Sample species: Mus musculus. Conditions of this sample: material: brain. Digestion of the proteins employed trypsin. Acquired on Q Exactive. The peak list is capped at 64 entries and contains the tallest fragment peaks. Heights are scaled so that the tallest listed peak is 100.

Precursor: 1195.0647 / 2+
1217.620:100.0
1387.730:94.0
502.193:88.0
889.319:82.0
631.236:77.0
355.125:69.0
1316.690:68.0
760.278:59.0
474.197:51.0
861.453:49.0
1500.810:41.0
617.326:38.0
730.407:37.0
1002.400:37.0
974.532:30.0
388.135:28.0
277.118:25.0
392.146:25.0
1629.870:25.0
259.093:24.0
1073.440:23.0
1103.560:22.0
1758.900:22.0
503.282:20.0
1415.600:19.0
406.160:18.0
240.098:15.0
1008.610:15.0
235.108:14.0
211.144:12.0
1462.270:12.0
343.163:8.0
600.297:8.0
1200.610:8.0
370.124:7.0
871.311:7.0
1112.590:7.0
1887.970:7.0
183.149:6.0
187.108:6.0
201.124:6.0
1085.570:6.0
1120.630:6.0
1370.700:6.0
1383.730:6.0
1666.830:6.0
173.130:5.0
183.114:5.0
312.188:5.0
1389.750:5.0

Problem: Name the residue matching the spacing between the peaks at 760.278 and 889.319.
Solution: The gap equals 129.041 and corresponds to glutamate (E), which has a residue mass of 129.043.

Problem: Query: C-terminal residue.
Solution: Lysine, i.e. K.

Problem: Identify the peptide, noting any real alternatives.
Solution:
#1 (-17.03)-QQDFEEELAVNEIMLNNLEK (prob. 0.99)

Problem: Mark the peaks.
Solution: 503.282: y4, 617.326: y5, 730.407: y6, 861.453: y7, 974.532: y8, 1103.560: y9, 1217.620: y10, 1316.690: y11, 1387.730: y12, 1500.810: y13, 1629.870: y14, 1758.900: y15, 240.098: b2, 355.125: b3, 502.193: b4, 631.236: b5, 760.278: b6, 889.319: b7, 1002.400: b8, 1073.440: b9, 1415.600: b12, 600.297: y5-NH3, 1085.570: y9-H2O, 1200.610: y10-NH3, 1370.700: y12-NH3, 871.311: b7-H2O, 474.197: a4, 259.093: internal EE, 277.118: internal FE, 343.163: internal VNE, 370.124: internal EEE-H2O, 388.135: internal EEE, 392.146: internal DFE, 406.160: internal FEE

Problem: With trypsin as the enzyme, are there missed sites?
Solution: No.

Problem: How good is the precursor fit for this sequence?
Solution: The calculated m/z is 1195.0650, so the error is -0.3 ppm.